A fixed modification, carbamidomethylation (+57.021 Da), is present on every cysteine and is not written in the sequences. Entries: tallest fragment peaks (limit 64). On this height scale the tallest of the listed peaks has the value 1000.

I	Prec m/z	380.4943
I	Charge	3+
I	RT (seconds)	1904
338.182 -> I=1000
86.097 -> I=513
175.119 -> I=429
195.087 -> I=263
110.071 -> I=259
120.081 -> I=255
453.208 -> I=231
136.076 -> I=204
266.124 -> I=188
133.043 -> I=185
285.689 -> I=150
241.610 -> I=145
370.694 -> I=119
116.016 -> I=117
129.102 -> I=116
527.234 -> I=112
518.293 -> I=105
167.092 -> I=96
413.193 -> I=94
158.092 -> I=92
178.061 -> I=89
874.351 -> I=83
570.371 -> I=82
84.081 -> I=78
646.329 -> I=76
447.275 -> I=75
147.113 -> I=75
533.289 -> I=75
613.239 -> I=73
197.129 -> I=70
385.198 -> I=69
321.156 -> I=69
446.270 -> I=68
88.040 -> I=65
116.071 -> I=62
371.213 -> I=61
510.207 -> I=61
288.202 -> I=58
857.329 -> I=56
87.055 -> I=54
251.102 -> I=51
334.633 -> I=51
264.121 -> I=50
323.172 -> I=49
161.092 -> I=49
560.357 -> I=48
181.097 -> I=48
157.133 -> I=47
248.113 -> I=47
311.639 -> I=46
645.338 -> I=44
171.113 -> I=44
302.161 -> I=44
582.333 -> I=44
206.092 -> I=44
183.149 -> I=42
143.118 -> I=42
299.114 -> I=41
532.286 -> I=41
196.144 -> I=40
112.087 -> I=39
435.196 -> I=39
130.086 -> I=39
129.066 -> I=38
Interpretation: AGHFNCDYR
Conf.: near certain, 99%
Alternatives: none close
PTMs: only the fixed ones | Error: -0.3 ppm | Intensity explained: 58% | Bonds covered: 7 of 8 | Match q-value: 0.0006
Fragment assignments:
* 87.055 = imm. N
* 88.040 = imm. D
* 110.071 = imm. H
* 112.087 = imm. R-17
* 120.081 = imm. F
* 129.066 = b2
* 133.043 = imm. C(cam)
* 136.076 = imm. Y
* 158.092 = y1-17
* 167.092 = internal GH-28
* 175.119 = y1
* 195.087 = internal GH
* 248.113 = b3-18
* 264.121 = b5(2+)
* 266.124 = b3
* 321.156 = y2-17
* 338.182 = y2
* 385.198 = a4
* 413.193 = b4
* 435.196 = y3-18
* 453.208 = y3
* 510.207 = b5-17
* 527.234 = b5
* 613.239 = y4
* 857.329 = y6-17
* 874.351 = y6

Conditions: Sample conditions: organism: bacterioplankton community (unclassified bacteria); material: seawater, 0.2-3 µm filter fraction (free-living bacteria); setting: coastal North Sea, 1 m depth, spring phytoplankton bloom; time: sampling day 7; time of day: 9 pm (late); fraction: gel slice 20. Cleaved with trypsin. Fragmentation was carried out by HCD, with Q Exactive as the instrument.